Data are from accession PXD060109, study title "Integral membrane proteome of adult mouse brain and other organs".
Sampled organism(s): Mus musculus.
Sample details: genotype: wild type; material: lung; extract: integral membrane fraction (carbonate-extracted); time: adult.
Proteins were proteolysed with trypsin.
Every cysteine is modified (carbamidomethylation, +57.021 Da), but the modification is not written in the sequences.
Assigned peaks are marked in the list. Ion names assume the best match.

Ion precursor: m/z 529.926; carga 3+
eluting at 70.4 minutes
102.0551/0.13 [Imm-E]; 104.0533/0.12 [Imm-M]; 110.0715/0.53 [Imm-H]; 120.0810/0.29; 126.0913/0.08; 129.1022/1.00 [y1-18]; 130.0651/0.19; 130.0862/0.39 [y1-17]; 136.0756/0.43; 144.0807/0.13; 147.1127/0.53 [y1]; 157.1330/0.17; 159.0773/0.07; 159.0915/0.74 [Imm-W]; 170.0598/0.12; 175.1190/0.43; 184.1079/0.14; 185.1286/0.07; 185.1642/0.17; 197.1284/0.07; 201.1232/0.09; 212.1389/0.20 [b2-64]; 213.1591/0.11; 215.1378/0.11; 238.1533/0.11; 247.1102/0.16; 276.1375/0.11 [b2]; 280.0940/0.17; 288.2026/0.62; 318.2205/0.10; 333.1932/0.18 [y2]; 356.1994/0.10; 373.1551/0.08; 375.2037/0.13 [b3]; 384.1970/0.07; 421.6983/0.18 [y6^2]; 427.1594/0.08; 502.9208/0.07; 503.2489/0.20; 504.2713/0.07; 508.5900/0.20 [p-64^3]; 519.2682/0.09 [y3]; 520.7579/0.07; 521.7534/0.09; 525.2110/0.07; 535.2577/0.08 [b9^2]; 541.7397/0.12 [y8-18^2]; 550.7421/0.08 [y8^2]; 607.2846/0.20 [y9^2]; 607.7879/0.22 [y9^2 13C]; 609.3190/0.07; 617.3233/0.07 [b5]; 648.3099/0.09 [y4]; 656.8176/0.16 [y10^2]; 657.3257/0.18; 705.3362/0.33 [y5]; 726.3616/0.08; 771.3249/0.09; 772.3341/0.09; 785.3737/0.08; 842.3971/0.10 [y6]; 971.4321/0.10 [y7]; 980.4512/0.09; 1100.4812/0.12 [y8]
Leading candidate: M(ox)KVLEEHGEWWK - high
Mods: oxidation on M1 | Chemical formula: C73H106N18O20S | Share of listed intensity explained: 53% | Protein: Tyrosine-protein kinase Lyn (Lyn, P25911) | Residues: 90-101 | Protein's organism: Mus musculus | Residues the ladder does not order: M1-K2